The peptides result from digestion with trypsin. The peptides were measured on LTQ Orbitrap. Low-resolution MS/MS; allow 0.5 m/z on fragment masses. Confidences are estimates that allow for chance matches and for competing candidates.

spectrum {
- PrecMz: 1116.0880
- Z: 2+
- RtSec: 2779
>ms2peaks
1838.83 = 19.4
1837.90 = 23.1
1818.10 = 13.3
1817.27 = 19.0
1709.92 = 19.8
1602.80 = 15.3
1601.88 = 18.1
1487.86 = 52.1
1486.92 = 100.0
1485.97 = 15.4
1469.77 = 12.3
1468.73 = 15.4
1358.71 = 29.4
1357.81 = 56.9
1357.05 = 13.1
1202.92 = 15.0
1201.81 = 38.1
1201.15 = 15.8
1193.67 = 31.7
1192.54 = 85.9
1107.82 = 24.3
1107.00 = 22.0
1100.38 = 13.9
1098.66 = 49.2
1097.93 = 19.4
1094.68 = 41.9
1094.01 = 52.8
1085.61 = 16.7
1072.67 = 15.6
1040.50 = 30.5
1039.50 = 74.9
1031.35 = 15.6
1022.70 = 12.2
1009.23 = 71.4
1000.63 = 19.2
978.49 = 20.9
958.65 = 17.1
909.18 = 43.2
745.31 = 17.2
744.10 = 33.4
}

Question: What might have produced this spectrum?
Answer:
* TITVSQDEGVR[Label:13C(6)]PSTTMQGLAK[Label:13C(6)] (prob. 0.99)

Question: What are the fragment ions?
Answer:
mz,ion
1039.50,y10
1201.81,y11
1357.81,y13
1486.92,y14
744.10,y14++
1601.88,y15
909.18,y17++
958.65,y18++
1009.23,y19++
1192.54,b11
1709.92,b16
1837.90,b17
1022.70,y10-NH3
1107.00,p-H2O++
1040.50,y10 isotope
1193.67,b11 isotope
1202.92,y11 isotope
1487.86,y14 isotope
1602.80,y15 isotope
1838.83,b17 isotope

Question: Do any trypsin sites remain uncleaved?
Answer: Missed cleavages: none.